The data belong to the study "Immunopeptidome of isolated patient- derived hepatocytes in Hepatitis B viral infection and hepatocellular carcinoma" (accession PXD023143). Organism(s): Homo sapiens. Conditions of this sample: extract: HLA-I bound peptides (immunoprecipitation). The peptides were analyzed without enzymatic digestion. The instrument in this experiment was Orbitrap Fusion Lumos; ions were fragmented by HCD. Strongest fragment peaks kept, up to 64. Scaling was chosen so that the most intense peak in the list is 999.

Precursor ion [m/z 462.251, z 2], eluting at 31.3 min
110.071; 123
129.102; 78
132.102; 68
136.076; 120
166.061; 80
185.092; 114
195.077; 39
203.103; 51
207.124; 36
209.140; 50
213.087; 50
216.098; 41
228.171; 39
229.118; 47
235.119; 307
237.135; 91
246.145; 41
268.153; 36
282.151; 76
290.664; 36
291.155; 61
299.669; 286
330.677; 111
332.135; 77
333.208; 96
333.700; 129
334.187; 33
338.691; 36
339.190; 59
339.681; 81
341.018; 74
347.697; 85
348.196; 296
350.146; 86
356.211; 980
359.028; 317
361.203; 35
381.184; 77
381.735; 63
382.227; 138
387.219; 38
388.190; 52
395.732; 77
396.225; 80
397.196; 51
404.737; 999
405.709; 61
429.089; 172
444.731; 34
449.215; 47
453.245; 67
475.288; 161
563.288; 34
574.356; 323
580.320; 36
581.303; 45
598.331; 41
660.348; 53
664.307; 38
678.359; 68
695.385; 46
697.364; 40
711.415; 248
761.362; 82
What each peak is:
* 132.10 = y1+
* 246.15 = y2+
* 475.29 = y4+
* 574.36 = y5+
* 711.42 = y6+
* 356.21 = y6++
* 404.74 = y7++
* 213.09 = b2+
* 350.15 = b3+
* 449.22 = b4+
* 678.36 = b6+
* 339.68 = b6++
* 229.12 = y2-NH3+
* 347.70 = y6-NH3++
* 395.73 = y7-H2O++
* 396.23 = y7-NH3++
* 195.08 = b2-H2O+
* 332.14 = b3-H2O+
* 660.35 = b6-H2O+
* 330.68 = b6-H2O++
* 388.19 = b7-NH3++
* 185.09 = a2+
* 453.25 = precursor-H2O++
* 207.12 = PH-CO internal
* 209.14 = HV-CO internal
* 216.10 = TN internal
* 228.17 = VK internal
* 235.12 = PH internal
* 237.14 = HV internal
* 334.19 = PHV internal
* 110.07 = immonium H
Best candidate: DPHVKTNL
Match confidence: 99%
Other candidates: n/a
Theoretical neutral mass: 922.4872 Da | Matched intensity: 62% | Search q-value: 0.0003 | Precursor neutral mass: 922.487 Da | Residues whose order the peaks leave open: K5-T6